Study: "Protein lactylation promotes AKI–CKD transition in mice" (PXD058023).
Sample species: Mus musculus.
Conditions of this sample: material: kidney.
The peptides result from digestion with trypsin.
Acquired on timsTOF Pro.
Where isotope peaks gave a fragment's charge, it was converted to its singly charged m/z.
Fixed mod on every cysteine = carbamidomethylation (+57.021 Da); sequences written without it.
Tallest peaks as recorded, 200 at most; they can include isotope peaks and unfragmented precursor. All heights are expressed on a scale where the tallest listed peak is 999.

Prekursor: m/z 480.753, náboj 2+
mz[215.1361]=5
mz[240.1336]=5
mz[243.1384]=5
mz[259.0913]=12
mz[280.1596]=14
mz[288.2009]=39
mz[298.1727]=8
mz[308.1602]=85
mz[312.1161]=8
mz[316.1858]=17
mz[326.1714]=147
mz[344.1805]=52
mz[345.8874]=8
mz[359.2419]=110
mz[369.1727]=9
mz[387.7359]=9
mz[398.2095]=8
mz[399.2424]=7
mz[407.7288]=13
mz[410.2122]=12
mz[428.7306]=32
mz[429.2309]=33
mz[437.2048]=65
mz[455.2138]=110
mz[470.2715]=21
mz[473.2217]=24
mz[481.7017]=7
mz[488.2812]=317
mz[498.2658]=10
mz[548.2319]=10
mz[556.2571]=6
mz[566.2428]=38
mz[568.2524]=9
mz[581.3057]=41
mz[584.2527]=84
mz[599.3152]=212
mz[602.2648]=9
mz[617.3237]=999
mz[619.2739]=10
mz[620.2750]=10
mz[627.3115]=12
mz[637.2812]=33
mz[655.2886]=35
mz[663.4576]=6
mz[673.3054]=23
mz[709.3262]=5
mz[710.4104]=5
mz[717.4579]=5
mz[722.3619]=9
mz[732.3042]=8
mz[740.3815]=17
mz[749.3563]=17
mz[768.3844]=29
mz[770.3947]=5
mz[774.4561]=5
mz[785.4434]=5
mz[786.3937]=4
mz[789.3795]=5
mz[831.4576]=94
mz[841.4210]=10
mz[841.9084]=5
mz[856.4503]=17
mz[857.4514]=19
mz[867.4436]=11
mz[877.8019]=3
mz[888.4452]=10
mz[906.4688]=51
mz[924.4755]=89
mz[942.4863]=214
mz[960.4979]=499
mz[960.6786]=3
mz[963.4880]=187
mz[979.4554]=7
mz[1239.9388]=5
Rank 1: EK[+86.0368]EEAIR, probability 0.90
Modifications: hydroxyisobutyrylation on K2 | Elemental formula: C40H69N11O16 | Calculated monoisotopic mass: 959.4924 Da | Intensity explained: 70% | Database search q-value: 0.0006 | Source protein: Epidermal growth factor receptor substrate 15-like 1 (Eps15l1, Q60902) | Protein positions: 407-413 | Protein's organism: Mus musculus | Order taken from the database: none
Interpreted peaks:
ion	m/z
y2+	288.2009
y3+	359.2419
y4+	488.2812
y5+	617.3237
y6+	831.4576
b2+	344.1805
b3+	473.2217
b4+	602.2648
b5+	673.3054
b6+	786.3937
y4-H2O+	470.2715
y5-H2O+	599.3152
b2-H2O+	326.1714
b3-H2O+	455.2138
b4-H2O+	584.2527
b5-H2O+	655.2886
b6-H2O+	768.3844
a2+	316.1858
parent+	960.4979
EE internal	259.0913